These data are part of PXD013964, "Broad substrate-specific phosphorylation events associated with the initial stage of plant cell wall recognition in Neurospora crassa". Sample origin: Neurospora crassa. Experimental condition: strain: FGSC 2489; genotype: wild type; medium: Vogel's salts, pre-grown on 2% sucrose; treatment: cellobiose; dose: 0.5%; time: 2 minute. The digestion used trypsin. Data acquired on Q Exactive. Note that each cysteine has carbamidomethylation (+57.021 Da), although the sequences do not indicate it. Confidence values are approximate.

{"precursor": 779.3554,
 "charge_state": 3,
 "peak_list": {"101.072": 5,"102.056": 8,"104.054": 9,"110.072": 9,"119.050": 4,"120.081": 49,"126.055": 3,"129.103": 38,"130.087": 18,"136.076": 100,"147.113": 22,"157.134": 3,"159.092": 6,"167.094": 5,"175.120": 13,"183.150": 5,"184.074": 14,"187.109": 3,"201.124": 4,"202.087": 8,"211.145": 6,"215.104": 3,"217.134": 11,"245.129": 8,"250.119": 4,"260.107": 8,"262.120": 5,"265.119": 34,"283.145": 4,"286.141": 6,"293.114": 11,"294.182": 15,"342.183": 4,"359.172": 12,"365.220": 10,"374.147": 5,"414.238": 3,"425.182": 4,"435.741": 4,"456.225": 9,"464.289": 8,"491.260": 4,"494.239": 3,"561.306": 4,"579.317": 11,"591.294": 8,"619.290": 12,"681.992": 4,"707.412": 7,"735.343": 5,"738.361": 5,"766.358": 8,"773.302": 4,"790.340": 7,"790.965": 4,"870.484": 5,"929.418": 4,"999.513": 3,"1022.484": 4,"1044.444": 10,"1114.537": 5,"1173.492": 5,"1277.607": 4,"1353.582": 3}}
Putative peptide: YEPPFN(+0.98)YFYDEYKDVAFK (75%); alternatively YEPPFNYFYDEYKDVAFK with an M+1 precursor (20%)
Source protein: Isoleucine--tRNA ligase, cytoplasmic (NCU03575, Q1K4T0); Protein positions: 285-302; Organism: Neurospora crassa; Observed mass: 2335.044 Da
Peak annotations (top candidate): imm E 102.056, imm F 120.081, y1-H2O 129.103, y1-NH3 130.087, imm Y 136.076, y1 147.113, internal DV-CO 187.109, internal DV 215.104, internal PF-CO 217.134, internal PF 245.129, a2 265.119, internal DVA 286.141, b2 293.114, y2 294.182, internal PPF 342.183, y3 365.220, internal KDVA 414.238, y7 2+ 435.741, y4 464.289, y8-H2O 2+ 491.260, y5-H2O 561.306, y5 579.317, y6 707.412, y7 870.484, y8 999.513, y16 2+ 1022.484, y9 1114.537, y10 1277.607